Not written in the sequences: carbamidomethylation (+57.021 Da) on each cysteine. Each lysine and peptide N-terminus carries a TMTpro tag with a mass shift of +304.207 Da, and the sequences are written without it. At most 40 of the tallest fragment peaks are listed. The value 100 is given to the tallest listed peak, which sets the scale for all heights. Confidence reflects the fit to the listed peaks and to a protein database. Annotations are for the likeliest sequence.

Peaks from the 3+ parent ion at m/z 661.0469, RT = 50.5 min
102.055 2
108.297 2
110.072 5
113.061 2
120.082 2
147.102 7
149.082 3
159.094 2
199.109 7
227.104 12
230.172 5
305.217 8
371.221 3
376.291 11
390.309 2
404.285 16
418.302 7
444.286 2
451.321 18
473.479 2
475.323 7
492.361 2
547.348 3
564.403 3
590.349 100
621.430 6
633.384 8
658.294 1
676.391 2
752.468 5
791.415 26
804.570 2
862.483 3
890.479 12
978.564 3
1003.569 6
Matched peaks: b(4) = 791.42, y(1) = 451.32, b(5) = 890.48, cleaved tag = 305.22, b(1) = 418.30, y(3) = 621.43, b(6) = 1003.57, y(4) = 752.47, y(2) = 564.40, a(5) = 862.48, b(2) = 547.35, y(6) = 978.56, a(1) = 390.31, E immonium = 102.06, b(3) = 676.39
Proposed peptides:
- LEEDVLPEMGIK (confidence 0.99)
Calculated monoisotopic mass: 1980.1099 Da
Mass error: +4.5 ppm
Share of listed intensity explained: 35%
Protein's organism: Mus musculus
Residues the ladder does not order: P7-E8

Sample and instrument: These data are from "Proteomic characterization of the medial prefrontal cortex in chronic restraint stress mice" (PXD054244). Sample source (organism): Mus musculus. Conditions of this sample: material: medial prefrontal cortex. The digest was prepared with trypsin. MS/MS acquired on Orbitrap Fusion Lumos.